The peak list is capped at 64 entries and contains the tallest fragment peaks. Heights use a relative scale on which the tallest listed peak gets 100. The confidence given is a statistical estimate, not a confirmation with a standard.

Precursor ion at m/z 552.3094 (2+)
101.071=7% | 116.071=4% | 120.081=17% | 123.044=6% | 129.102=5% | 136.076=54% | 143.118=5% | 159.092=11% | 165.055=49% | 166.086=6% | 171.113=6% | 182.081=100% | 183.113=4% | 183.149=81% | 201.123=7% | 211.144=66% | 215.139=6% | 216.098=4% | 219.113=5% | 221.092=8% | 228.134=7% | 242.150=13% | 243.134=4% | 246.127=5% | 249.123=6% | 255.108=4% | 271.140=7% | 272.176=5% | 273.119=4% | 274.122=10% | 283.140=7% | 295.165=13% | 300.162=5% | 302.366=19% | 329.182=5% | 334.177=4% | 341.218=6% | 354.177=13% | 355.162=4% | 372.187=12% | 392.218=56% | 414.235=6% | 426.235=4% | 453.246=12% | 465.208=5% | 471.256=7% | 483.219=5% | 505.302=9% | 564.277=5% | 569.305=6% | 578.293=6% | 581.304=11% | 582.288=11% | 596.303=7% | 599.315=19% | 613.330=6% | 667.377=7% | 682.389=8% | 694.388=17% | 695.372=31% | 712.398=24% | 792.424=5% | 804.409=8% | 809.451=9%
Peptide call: VGNTVQIPIY
Probability: 99%
Mods: none
Formula: C51H82N12O15
Calculated monoisotopic mass: 1102.6023 Da
Error: +1.8 ppm
Bonds covered: 7 of 9
Precursor neutral mass: 1102.604 Da
Cleavage: one end was not made by the enzyme
Fragment annotation: 182.081: y1 | 295.165: y2 | 392.218: y3 | 505.302: y4 | 271.140: b3 | 372.187: b4 | 471.256: b5 | 599.315: b6 | 712.398: b7 | 809.451: b8 | 354.177: b4-H2O | 355.162: b4-NH3 | 453.246: b5-H2O | 581.304: b6-H2O | 582.288: b6-NH3 | 694.388: b7-H2O | 695.372: b7-NH3 | 792.424: b8-NH3 | 129.102: a2 | 183.113: int TV-H2O | 183.149: int IP-CO | 201.123: int TV | 211.144: int IP | 216.098: int NT | 228.134: int VQ | 242.150: int QI | 255.108: int GNT-H2O | 273.119: int GNT | 329.182: int TVQ | 341.218: int VQI | 101.071: imm. Q | 136.076: imm. Y

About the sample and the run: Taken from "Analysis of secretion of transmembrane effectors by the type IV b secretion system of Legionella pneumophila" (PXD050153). The sample material stems from Legionella pneumophila. Cleaved with trypsin. The spectra come from Q Exactive, and fragmentation was by HCD.